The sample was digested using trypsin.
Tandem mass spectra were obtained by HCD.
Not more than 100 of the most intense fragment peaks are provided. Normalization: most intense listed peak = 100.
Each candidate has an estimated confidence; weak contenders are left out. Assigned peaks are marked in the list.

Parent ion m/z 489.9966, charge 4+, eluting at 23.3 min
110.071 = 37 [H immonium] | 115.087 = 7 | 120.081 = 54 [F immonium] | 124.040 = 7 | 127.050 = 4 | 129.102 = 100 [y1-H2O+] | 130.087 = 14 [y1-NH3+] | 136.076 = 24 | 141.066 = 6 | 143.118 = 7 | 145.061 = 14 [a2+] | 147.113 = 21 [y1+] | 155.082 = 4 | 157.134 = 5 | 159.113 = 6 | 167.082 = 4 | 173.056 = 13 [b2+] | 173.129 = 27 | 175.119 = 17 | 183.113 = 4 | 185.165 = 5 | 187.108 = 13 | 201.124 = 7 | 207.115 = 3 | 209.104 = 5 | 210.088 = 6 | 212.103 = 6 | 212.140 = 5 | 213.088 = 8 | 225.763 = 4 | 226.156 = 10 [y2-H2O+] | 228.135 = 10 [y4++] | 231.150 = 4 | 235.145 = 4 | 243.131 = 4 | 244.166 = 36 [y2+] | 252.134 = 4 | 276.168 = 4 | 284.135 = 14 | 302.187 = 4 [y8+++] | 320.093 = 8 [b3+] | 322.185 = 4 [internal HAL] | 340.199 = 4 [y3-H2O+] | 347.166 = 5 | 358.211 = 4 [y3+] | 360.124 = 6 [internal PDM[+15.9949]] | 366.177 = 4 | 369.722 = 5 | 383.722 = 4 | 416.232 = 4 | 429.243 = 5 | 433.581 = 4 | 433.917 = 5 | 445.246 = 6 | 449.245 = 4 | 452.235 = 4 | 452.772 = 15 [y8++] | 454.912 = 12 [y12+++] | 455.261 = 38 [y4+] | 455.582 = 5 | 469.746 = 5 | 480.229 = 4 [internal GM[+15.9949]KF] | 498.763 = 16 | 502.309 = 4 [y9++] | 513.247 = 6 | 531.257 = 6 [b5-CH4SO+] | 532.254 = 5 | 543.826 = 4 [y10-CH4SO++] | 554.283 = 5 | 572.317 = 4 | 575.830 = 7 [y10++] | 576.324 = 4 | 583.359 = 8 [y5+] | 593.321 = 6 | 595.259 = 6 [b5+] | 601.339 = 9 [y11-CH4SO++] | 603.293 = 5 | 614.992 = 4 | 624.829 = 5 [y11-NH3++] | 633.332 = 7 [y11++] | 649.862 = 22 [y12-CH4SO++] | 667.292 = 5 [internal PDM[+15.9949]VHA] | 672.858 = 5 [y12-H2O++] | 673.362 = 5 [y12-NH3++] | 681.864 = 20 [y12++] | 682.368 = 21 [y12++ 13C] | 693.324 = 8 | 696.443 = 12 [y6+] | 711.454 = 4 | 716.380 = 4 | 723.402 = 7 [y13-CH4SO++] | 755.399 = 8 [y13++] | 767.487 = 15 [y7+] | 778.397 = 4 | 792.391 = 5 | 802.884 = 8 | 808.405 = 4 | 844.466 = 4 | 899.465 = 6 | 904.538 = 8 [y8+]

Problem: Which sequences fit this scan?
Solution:
  DGM[+15.9949]KFPDM[+15.9949]VHALKPNPK	very high, 99%

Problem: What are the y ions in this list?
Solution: y1, y2, y3, y4, y5, y6, y7, y8, y9, y10, y11, y12 and y13.